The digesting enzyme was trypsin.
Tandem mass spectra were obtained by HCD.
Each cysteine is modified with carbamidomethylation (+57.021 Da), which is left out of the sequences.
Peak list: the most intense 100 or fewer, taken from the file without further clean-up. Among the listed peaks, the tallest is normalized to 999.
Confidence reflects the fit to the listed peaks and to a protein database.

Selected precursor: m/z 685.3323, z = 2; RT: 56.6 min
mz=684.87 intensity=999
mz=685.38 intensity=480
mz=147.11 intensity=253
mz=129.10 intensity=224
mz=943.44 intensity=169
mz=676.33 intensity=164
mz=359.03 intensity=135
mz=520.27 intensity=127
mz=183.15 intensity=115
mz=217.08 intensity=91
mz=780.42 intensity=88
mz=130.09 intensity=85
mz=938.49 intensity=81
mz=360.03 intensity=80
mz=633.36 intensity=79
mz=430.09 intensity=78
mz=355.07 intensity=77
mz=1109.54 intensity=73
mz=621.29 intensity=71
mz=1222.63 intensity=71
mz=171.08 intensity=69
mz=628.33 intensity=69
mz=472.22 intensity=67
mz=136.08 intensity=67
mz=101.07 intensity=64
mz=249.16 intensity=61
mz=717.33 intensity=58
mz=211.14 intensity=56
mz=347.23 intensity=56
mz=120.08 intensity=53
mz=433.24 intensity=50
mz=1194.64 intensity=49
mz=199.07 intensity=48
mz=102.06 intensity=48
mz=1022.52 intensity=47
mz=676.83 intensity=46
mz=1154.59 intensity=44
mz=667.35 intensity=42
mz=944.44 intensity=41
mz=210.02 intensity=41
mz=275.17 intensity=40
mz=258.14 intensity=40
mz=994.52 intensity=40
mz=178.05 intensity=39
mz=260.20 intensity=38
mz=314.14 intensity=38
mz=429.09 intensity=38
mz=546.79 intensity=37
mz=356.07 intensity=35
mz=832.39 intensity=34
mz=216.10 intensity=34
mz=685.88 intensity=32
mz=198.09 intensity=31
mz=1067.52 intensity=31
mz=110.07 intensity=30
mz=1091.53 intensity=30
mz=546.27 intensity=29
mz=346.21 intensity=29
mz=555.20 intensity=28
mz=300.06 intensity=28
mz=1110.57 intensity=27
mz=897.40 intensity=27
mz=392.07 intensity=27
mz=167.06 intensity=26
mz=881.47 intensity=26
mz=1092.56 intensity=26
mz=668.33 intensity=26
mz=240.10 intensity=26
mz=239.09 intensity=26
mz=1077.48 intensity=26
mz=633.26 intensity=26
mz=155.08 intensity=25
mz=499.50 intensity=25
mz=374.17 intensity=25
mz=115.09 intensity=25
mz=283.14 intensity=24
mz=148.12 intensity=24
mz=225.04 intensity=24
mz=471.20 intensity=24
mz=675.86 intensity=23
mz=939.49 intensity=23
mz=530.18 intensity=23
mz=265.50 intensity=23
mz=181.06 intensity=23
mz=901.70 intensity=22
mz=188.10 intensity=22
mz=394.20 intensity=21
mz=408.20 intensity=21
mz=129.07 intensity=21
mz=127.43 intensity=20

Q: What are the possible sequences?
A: QSSEGTFLSSAQK
Estimated probability: 99%
Could also be: none

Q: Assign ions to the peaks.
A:
a1 101.07
imm. E 102.06
imm. F 120.08
y1-H2O 129.10
y1-NH3 130.09
y1 147.11
y1 iso1 148.12
a2 188.10
b2-H2O 198.09
b2-NH3 199.07
b2 216.10
y2-NH3 258.14
y2 275.17
y3 346.21
int(SSAQ) 374.17
y4 433.24
y5 520.27
y6 633.36
precursor-H2O^2+ 676.33
precursor-H2O^2+ iso1 676.83
y7 780.42
b8-H2O 832.39
y8 881.47
y9 938.49
y9 iso1 939.49
y10 1067.52
b11-H2O 1077.48

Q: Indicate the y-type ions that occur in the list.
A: y1, y2, y3, y4, y5, y6, y7, y8, y9 and y10.